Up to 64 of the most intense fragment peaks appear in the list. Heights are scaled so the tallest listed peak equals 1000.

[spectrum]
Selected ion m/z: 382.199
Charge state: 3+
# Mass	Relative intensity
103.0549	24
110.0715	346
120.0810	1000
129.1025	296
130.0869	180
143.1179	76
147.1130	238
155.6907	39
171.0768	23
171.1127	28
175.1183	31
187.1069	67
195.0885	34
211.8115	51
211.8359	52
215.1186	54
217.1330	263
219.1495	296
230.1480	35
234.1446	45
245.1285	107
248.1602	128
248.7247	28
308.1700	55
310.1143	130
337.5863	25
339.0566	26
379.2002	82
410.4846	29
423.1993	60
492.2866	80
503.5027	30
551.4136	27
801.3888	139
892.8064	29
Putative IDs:
1. PFVDGHLMTK: secure
Modifications: none; Formula: C52H81N13O14S; Bonds covered: 6 of 9; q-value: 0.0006; Source protein: Small ribosomal subunit protein uS19 (rpsS, P21476); Measured neutral mass: 1143.575 Da; Specificity: one end was not made by the enzyme; Order taken from the database: P1-F2, D4-H6
Peaks accounted for: 110.0715: imm(H) | 120.0810: imm(F) | 129.1025: y1-H2O | 130.0869: y1-NH3 | 147.1130: y1 | 195.0885: int(GH) | 217.1330: a2 | 230.1480: y2-H2O | 245.1285: b2 | 248.1602: y2 | 308.1700: int(GHL) | 310.1143: int(DGH) | 379.2002: y3 | 423.1993: int(DGHL) | 492.2866: y4 | 801.3888: y7

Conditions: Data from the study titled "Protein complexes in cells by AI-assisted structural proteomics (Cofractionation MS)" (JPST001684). The sample was obtained from Bacillus subtilis subsp. subtilis str. 168. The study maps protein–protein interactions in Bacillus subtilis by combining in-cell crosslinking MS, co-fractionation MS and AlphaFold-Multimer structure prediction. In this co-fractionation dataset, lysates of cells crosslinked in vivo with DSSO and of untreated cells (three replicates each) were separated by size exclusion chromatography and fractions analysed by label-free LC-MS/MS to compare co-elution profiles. Experimental condition: strain: 168. Protein digestion was performed with trypsin. These spectra were measured on Q Exactive.